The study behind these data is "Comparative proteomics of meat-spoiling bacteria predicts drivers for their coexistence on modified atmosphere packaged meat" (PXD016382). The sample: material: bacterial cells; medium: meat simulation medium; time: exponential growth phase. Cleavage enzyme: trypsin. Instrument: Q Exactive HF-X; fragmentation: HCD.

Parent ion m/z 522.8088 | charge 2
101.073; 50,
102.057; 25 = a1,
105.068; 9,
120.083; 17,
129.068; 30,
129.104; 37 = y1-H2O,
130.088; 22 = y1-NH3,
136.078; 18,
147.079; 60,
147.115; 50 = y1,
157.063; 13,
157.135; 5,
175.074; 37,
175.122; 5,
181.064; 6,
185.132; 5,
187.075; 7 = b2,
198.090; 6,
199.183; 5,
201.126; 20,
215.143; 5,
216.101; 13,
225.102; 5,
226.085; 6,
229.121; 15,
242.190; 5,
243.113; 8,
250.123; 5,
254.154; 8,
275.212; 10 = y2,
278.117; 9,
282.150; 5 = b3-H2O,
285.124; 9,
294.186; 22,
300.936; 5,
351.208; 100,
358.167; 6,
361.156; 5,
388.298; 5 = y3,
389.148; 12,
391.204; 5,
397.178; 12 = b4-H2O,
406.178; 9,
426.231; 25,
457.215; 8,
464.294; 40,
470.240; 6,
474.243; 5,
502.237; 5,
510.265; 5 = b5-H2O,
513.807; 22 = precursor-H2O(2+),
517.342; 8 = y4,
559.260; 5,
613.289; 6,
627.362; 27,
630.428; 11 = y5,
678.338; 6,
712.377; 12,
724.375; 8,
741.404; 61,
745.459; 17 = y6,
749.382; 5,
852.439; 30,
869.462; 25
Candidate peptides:
1) EGIDLEIKK | 0.99
Modifications: none | Molecular formula: C46H81N11O16 | Error: +16.0 ppm | Cleavages seen: 7 of 8 | Source protein: Lipoprotein (metQ, A0A1D2LEG8) | Species: Brochothrix thermosphacta | Precursor neutral mass: 1043.603 Da
Probably mixed in: SSQNYIGFK (2+), giving b2 175.074, y2 294.186, y3 351.208, y4 464.294, y5 627.362, y6 741.404, y7 869.462